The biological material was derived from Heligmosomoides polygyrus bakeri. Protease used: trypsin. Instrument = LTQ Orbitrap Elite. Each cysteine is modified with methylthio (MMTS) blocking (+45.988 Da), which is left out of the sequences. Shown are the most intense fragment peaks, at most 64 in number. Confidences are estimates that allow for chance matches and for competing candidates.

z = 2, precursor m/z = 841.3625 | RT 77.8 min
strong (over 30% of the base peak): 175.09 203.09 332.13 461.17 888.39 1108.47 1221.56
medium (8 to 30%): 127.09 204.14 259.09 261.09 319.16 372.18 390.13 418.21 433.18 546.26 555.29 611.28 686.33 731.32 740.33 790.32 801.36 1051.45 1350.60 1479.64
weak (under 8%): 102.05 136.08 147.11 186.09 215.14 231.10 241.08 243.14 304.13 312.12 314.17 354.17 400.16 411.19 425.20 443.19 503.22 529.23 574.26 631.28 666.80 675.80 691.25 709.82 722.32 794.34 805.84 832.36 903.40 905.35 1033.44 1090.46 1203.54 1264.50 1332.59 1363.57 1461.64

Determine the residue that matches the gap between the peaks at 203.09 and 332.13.
It works out to 129.04, which fits glutamate (E) (residue mass 129.04).

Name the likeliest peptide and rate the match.
1) AMEELGYSDMHVDGK: 99%

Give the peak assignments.
147.11 y1, 319.16 y3, 555.29 y5, 686.33 y6, 801.36 y7, 888.39 y8, 1051.45 y9, 1108.47 y10, 1221.56 y11, 611.28 y11(2+), 1350.60 y12, 675.80 y12(2+), 1479.64 y13, 740.33 y13(2+), 805.84 y14(2+), 203.09 b2, 332.13 b3, 461.17 b4, 574.26 b5, 631.28 b6, 794.34 b7, 1264.50 b11, 1363.57 b12, 1033.44 y9-H2O, 1090.46 y10-H2O, 1203.54 y11-H2O, 1332.59 y12-H2O, 666.80 y12-H2O(2+), 1461.64 y13-H2O, 731.32 y13-H2O(2+), 175.09 a2, 304.13 a3, 433.18 a4, 546.26 a5, 832.36 prec-H2O(2+), 215.14 int(EL-CO), 231.10 int(EE-CO), 241.08 int(EE-H2O), 243.14 int(EL), 259.09 int(EE), 261.09 int(ME), 354.17 int(EEL-H2O), 372.18 int(EEL), 390.13 int(MEE), 503.22 int(MEEL), 102.05 immonium E, 136.08 immonium Y

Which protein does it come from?
Sushi domain-containing protein (HPBE_LOCUS21300, A0A3P8FZW2), residues 72 to 86.

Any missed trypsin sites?
Missed sites: 0.